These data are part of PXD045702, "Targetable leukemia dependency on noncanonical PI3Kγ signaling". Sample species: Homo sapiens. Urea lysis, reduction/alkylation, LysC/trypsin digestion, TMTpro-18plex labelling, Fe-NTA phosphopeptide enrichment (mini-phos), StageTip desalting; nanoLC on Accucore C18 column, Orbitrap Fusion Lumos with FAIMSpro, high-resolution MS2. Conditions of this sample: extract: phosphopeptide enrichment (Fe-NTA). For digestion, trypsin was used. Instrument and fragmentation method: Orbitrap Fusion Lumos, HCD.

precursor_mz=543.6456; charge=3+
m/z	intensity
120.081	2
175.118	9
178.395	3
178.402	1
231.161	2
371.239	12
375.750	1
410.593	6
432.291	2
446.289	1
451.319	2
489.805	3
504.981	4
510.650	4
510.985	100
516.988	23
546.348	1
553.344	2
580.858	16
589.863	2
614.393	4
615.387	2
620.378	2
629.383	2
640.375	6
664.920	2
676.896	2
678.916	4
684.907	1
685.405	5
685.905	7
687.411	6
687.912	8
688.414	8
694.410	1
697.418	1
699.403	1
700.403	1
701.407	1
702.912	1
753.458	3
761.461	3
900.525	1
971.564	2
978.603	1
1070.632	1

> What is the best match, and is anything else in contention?
[TMTpro]-RVAFISLS[Phospho]PVR 0.99

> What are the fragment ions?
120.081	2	F immonium
175.118	9	y1
178.395	3	?
178.402	1	?
231.161	2	b1++
371.239	12	y3
375.750	1	?
410.593	6	?
432.291	2	?
446.289	1	b5++
451.319	2	?
489.805	3	b6++
504.981	4	?
510.650	4	?
510.985	100	prec-H3PO4+++
516.988	23	?
546.348	1	b7++
553.344	2	y5-H3PO4
580.858	16	b8-H3PO4++
589.863	2	?
614.393	4	b3-NH3
615.387	2	?
620.378	2	?
629.383	2	b9-H3PO4++
640.375	6	y6-H3PO4
664.920	2	?
676.896	2	?
678.916	4	b10-H3PO4++
684.907	1	?
685.405	5	?
685.905	7	?
687.411	6	?
687.912	8	?
688.414	8	?
694.410	1	?
697.418	1	?
699.403	1	?
700.403	1	?
701.407	1	?
702.912	1	?
753.458	3	y7-H3PO4
761.461	3	b4-NH3
900.525	1	y8-H3PO4
971.564	2	y9-H3PO4
978.603	1	b6
1070.632	1	y10-H3PO4

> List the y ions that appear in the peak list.
y1 and y3.

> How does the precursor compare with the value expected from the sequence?
The theoretical m/z is 543.6451, which gives an error of +0.9 ppm.

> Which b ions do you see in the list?
b1, b5, b6 and b7.